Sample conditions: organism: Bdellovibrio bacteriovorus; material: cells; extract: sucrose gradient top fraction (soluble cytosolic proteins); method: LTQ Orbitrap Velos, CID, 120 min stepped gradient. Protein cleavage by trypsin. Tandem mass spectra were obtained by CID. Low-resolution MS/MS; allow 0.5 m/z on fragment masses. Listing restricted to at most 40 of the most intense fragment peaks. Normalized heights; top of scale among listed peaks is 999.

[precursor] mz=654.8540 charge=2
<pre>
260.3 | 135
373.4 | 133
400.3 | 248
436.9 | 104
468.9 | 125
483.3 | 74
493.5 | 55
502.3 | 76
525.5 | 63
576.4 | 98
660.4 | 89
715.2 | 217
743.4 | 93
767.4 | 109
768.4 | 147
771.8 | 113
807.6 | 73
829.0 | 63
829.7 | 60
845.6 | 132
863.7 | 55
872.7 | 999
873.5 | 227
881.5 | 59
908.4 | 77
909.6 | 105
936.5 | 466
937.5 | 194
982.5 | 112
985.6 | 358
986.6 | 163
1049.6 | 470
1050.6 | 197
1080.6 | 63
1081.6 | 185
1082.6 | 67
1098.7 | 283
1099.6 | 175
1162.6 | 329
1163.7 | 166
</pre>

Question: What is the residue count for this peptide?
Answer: It contains 10 residues.

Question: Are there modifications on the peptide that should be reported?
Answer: Yes, the peptide has oxidation on M4.

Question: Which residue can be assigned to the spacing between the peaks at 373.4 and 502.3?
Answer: The two peaks differ by 128.9; this matches glutamate (E), residue mass 129.0.

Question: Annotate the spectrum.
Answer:
260.3	y2
373.4	y3
502.3	y4
909.6	y7
400.3	b3
660.4	b5
807.6	b6
936.5	b7
468.9	b7++
1049.6	b8
525.5	b8++
1162.6	b9
908.4	a7
937.5	b7 isotope
1050.6	b8 isotope
1163.7	b9 isotope

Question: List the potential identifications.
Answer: RQDM(ox)IFEILK
Estimated confidence: secure

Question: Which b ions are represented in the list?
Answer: b3, b5, b6, b7, b8 and b9.

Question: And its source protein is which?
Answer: Transcription termination factor Rho (rho, A0A1Z3NDS0, Bdellovibrio bacteriovorus), residues 178 to 187.

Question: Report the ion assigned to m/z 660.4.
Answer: At m/z 660.4: b5, corresponding to the first 5 residues (RQDMI), charge 1+.